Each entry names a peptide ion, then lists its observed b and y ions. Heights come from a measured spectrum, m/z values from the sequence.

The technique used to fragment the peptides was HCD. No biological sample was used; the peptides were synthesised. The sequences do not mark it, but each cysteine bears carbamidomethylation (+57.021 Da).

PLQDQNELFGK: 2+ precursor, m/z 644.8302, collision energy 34
-----
147.113 / 0.56 y1+
204.134 / 0.97 y2+
211.144 / 0.88 b2+
339.203 / 0.42 b3+
351.203 / 1.00 y3+
454.230 / 0.28 b4+
464.287 / 0.37 y4+
582.288 / 0.08 b5+
593.329 / 0.18 y5+
696.331 / 0.08 b6+
707.372 / 0.28 y6+
825.374 / 0.32 b7+
835.431 / 0.34 y7+
938.458 / 0.13 b8+
950.458 / 0.85 y8+
1078.516 / 0.72 y9+
1191.600 / 0.49 y10+
-----

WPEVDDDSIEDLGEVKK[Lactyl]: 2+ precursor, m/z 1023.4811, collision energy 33
-----
219.134 / 0.12 y1+
284.139 / 0.15 b2+
347.229 / 1.00 y2+
413.182 / 0.50 b3+
446.297 / 0.44 y3+
512.250 / 0.08 b4+
575.340 / 0.09 y4+
627.277 / 0.07 b5+
632.361 / 0.47 y5+
742.304 / 0.07 b6+
745.445 / 0.45 y6+
857.331 / 0.07 b7+
860.472 / 0.30 y7+
930.441 / 0.24 y16++
944.363 / 0.09 b8+
989.515 / 0.36 y8+
1057.447 / 0.08 b9+
1102.599 / 0.16 y9+
1186.490 / 0.06 b10+
1189.631 / 0.28 y10+
1301.517 / 0.29 b11+
1304.658 / 0.17 y11+
1414.601 / 0.06 b12+
1419.685 / 0.17 y12+
1534.712 / 0.39 y13+
1600.665 / 0.07 b14+
1633.780 / 0.29 y14+
1762.823 / 0.12 y15+
1859.876 / 0.13 y16+
-----

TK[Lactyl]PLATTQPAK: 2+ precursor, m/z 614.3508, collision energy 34
-----
147.113 / 0.11 y1+
218.150 / 0.01 y2+
302.171 / 0.33 b2+
315.203 / 0.16 y3+
323.182 / 0.01 y6++
399.224 / 0.02 b3+
443.261 / 0.03 y4+
463.769 / 0.09 y9++
544.309 / 0.05 y5+
563.827 / 0.03 y10++
645.357 / 0.10 y6+
684.393 / 0.03 b6+
716.394 / 0.23 y7+
829.478 / 0.10 y8+
926.531 / 1.00 y9+
1010.552 / 0.01 b9+
-----

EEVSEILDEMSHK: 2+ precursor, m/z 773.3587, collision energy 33
-----
147.113 / 0.44 y1+
259.092 / 1.00 b2+
284.172 / 0.09 y2+
358.161 / 0.33 b3+
746.314 / 0.15 y6+
859.398 / 0.18 y7+
972.482 / 0.12 y8+
1101.525 / 0.10 y9+
-----

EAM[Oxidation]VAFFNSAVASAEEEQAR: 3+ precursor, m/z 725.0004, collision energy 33
-----
175.119 / 0.41 y1+
201.087 / 0.13 b2+
246.156 / 0.10 y2+
348.122 / 0.17 b3+
374.215 / 0.10 y3+
447.191 / 0.06 b4+
503.257 / 0.22 y4+
518.228 / 0.13 b5+
632.300 / 0.23 y5+
665.296 / 0.19 b6+
761.342 / 0.37 y6+
812.365 / 0.06 b7+
832.380 / 0.43 y7+
919.412 / 0.88 y8+
990.449 / 1.00 y9+
1084.477 / 0.08 b10+
1089.517 / 0.39 y10+
1160.554 / 0.12 y11+
1247.586 / 0.05 y12+
-----

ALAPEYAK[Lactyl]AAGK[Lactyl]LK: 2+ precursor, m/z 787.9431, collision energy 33
-----
147.113 / 0.18 y1+
185.128 / 0.92 b2+
256.166 / 0.20 b3+
260.197 / 0.22 y2+
353.218 / 0.02 b4+
430.266 / 0.03 y7++
460.313 / 0.11 y3+
465.785 / 0.02 y8++
482.261 / 0.02 b5+
494.261 / 0.02 b9++
517.334 / 0.46 y4+
547.316 / 0.04 y9++
588.372 / 0.56 y5+
645.324 / 0.03 b6+
658.348 / 0.01 b12++
659.409 / 0.89 y6+
660.364 / 0.78 y11++
695.882 / 0.11 y12++
716.361 / 0.02 b7+
859.525 / 0.74 y7+
930.562 / 0.82 y8+
1093.625 / 1.00 y9+
1115.573 / 0.01 b11+
1222.668 / 0.38 y10+
1319.721 / 0.80 y11+
1390.758 / 0.14 y12+
-----

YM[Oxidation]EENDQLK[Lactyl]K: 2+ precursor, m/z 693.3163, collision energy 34
-----
147.113 / 1.00 y1+
311.106 / 0.32 b2+
347.229 / 0.60 y2+
440.149 / 0.20 b3+
460.313 / 0.28 y3+
588.372 / 0.09 y4+
703.398 / 0.09 y5+
817.441 / 0.32 y6+
946.484 / 0.23 y7+
1075.527 / 0.66 y8+
-----